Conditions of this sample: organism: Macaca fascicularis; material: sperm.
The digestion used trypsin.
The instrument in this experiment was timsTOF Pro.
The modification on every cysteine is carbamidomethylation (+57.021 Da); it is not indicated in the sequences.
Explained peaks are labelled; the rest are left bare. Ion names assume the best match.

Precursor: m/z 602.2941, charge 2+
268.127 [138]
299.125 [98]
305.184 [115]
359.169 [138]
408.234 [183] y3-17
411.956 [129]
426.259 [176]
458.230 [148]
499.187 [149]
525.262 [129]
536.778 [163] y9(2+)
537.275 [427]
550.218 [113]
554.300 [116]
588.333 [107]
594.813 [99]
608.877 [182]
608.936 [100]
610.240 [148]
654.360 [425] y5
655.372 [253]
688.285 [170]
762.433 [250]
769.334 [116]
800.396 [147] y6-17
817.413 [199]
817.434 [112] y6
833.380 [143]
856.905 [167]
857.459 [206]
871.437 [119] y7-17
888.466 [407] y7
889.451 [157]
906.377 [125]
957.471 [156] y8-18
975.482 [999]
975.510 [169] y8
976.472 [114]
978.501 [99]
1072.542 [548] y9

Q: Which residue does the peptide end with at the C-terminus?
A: R (arginine).

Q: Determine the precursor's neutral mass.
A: 1202.574 Da, the result of (m/z minus 1.00728) times 2.

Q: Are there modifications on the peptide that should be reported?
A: No modifications to list.

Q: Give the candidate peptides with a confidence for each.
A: MPSAYTQHLR (prob. 0.99)

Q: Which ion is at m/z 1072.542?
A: Peak at m/z 1072.542, assigned y9: the last 9 residues (PSAYTQHLR), charge 1+.

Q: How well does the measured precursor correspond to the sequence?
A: The theoretical value, m/z 602.3006, yields a relative error of -10.8 ppm.

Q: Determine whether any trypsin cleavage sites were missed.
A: No site was missed.

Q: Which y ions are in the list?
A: y5, y6, y7, y8 and y9.